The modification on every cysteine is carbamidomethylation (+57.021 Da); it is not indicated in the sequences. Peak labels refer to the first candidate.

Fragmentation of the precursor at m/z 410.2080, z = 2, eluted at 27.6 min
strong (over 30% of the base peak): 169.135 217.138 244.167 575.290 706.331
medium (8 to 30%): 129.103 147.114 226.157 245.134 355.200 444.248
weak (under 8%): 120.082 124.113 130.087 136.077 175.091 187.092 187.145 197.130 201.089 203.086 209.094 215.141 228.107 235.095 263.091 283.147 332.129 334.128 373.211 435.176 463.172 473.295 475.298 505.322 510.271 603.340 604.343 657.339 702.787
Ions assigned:
  147.114 y1+ +K
  244.167 y2+ +P
  373.211 y3+ +E
  444.248 y4+ +A
  575.290 y5+ +M
  706.331 y6+ +M
  245.134 b2+ +LM
  129.103 y1-H2O+
  130.087 y1-NH3+
  226.157 y2-H2O+
  355.200 y3-H2O+
  217.138 a2+
  175.091 int MA-CO
  201.089 int AE
  203.086 int MA
  235.095 int MM-CO
  263.091 int MM
  332.129 int MAE
  334.128 int MMA
  463.172 int MMAE
Peptide candidates:
1. LMMAEPK (prob. 99%)
Modifications: none
Molecular formula: C35H62N8O10S2
Monoisotopic mass: 818.4030 Da
Matched intensity: 71%
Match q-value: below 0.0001
Protein: Small ribosomal subunit protein mS31 (LOC113501796, A0A7E5WDV3)
Neutral mass: 818.401 Da
Residues whose order the peaks leave open: none

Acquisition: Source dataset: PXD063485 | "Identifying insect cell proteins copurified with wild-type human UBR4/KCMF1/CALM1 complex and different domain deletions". Species sampled: Trichoplusia ni. The sample: strain: High Five cells; material: purified recombinant human UBR4/KCMF1/CALM1 complex with copurified insect proteins; extract: HisTrap affinity and size-exclusion purification. Digested with trypsin. Run on Orbitrap Exploris 480, fragmented with HCD.